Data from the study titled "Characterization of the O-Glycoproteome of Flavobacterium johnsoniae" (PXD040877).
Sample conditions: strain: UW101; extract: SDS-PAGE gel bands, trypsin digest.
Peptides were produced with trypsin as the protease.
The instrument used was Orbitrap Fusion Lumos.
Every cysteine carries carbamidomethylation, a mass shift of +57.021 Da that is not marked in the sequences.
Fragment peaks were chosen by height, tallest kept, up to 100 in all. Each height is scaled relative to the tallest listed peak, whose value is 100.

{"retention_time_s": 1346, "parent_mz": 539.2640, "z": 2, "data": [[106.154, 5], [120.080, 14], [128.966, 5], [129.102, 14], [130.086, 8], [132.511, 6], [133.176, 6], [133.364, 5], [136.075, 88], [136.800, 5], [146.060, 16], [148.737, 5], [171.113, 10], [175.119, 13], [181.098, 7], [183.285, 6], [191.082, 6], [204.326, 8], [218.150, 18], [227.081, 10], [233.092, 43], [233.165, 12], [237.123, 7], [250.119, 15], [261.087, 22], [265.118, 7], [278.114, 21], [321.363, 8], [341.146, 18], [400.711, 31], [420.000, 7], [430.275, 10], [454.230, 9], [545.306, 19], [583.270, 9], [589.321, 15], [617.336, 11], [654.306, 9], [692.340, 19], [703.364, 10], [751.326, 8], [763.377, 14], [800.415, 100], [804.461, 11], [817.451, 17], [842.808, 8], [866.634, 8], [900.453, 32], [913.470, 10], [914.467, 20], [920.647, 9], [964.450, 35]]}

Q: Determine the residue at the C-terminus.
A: K (lysine).

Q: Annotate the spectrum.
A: 218.150 = y2, 589.321 = y5, 703.364 = y6, 800.415 = y7, 400.711 = y7 2+, 914.467 = y8, 278.114 = b2, 129.102 = y1-H2O, 130.086 = y1-NH3, 261.087 = b2-NH3, 250.119 = a2, 341.146 = internal PNE, 454.230 = internal PNEI, 583.270 = internal PNEIE, 136.075 = immonium Y

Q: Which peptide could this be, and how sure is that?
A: YNPNEIEAK, 99%
Another precursor seems to contribute: IGGSAM(ox)DAIAR (2+), giving 171.113 = b2, 175.119 = y1, 430.275 = y4, 545.306 = y5, 692.340 = y6, 763.377 = y7, 964.450 = y10